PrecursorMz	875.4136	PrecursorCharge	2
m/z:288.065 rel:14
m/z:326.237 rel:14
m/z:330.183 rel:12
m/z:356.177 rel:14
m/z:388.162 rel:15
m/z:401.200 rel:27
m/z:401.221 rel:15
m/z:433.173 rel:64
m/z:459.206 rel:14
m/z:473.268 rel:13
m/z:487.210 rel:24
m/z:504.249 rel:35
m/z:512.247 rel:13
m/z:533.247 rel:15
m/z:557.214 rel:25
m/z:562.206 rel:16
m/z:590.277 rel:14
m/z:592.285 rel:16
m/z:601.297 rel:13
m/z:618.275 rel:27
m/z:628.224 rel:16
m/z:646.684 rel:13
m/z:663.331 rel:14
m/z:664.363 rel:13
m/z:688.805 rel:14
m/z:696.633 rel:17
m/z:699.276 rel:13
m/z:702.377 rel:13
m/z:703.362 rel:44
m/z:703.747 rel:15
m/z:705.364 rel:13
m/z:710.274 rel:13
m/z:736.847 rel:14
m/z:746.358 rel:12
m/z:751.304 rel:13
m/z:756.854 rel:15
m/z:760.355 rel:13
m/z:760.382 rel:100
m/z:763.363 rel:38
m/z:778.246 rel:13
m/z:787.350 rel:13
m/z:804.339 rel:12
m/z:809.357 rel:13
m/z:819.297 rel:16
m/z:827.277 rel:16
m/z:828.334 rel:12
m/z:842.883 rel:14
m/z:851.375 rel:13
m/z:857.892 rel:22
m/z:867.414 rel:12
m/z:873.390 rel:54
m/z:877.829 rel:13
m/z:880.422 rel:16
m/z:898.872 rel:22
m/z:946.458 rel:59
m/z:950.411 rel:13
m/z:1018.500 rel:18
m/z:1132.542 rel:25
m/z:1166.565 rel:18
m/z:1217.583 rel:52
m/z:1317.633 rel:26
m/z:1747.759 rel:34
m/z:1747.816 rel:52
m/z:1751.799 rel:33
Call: MVSDVSNAWGGLEGAEK
Assignment confidence: 90%
Runners-up: none found
PTMs: none | Molecular formula: C74H116N20O27S | Mass error: +5.0 ppm | Intensity explained: 29% | Bond coverage: 6 of 16 | Precursor neutral mass: 1748.813 Da
Ion assignments:
m/z:288.065 rel:14 label:?
m/z:326.237 rel:14 label:?
m/z:330.183 rel:12 label:?
m/z:356.177 rel:14 label:?
m/z:388.162 rel:15 label:?
m/z:401.200 rel:27 label:int VSDV
m/z:401.221 rel:15 label:?
m/z:433.173 rel:64 label:b4
m/z:459.206 rel:14 label:?
m/z:473.268 rel:13 label:?
m/z:487.210 rel:24 label:?
m/z:504.249 rel:35 label:?
m/z:512.247 rel:13 label:?
m/z:533.247 rel:15 label:y5
m/z:557.214 rel:25 label:?
m/z:562.206 rel:16 label:?
m/z:590.277 rel:14 label:?
m/z:592.285 rel:16 label:?
m/z:601.297 rel:13 label:?
m/z:618.275 rel:27 label:?
m/z:628.224 rel:16 label:?
m/z:646.684 rel:13 label:?
m/z:663.331 rel:14 label:?
m/z:664.363 rel:13 label:?
m/z:688.805 rel:14 label:?
m/z:696.633 rel:17 label:?
m/z:699.276 rel:13 label:?
m/z:702.377 rel:13 label:?
m/z:703.362 rel:44 label:y7
m/z:703.747 rel:15 label:?
m/z:705.364 rel:13 label:?
m/z:710.274 rel:13 label:?
m/z:736.847 rel:14 label:?
m/z:746.358 rel:12 label:?
m/z:751.304 rel:13 label:?
m/z:756.854 rel:15 label:?
m/z:760.355 rel:13 label:y15++
m/z:760.382 rel:100 label:y8
m/z:763.363 rel:38 label:?
m/z:778.246 rel:13 label:?
m/z:787.350 rel:13 label:?
m/z:804.339 rel:12 label:?
m/z:809.357 rel:13 label:?
m/z:819.297 rel:16 label:?
m/z:827.277 rel:16 label:?
m/z:828.334 rel:12 label:?
m/z:842.883 rel:14 label:?
m/z:851.375 rel:13 label:?
m/z:857.892 rel:22 label:?
m/z:867.414 rel:12 label:?
m/z:873.390 rel:54 label:?
m/z:877.829 rel:13 label:?
m/z:880.422 rel:16 label:?
m/z:898.872 rel:22 label:?
m/z:946.458 rel:59 label:y9
m/z:950.411 rel:13 label:?
m/z:1018.500 rel:18 label:?
m/z:1132.542 rel:25 label:?
m/z:1166.565 rel:18 label:?
m/z:1217.583 rel:52 label:b12
m/z:1317.633 rel:26 label:y13
m/z:1747.759 rel:34 label:?
m/z:1747.816 rel:52 label:?
m/z:1751.799 rel:33 label:?

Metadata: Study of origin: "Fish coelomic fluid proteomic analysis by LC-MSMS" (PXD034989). Protease: trypsin. Instrument used: timsTOF Pro.